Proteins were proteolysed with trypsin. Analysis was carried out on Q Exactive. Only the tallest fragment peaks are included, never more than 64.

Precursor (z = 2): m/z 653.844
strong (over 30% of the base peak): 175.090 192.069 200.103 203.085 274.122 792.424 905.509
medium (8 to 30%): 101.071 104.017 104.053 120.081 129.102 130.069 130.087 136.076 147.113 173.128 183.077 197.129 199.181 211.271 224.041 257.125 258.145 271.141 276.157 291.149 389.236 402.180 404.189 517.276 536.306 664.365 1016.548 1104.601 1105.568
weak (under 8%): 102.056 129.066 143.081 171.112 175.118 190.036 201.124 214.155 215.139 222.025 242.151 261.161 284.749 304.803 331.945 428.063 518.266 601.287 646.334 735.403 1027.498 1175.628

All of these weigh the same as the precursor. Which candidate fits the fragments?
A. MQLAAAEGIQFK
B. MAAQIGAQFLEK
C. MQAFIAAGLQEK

B, peptide MAAQIGAQFLEK. Matching b and y ions: 3 for A, 13 for B and 3 for C.

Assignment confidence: 0.99
Peak labels:
101.071 Imm-Q
102.056 Imm-E
104.053 Imm-M
120.081 Imm-F
129.066 int. GA
129.102 y1-18
130.087 y1-17
143.081 int. AA
147.113 y1
171.112 int. IG
175.090 a2
200.103 int. AQ
203.085 b2
214.155 int. QI-28
242.151 int. QI
257.125 int. GAQ
258.145 y2-18
261.161 int. FL
271.141 int. AAQ
274.122 b3
276.157 y2
389.236 y3
402.180 b4
536.306 y4
664.365 y5
735.403 y6
792.424 y7
905.509 y8
1016.548 y9-17
1104.601 y10
1175.628 y11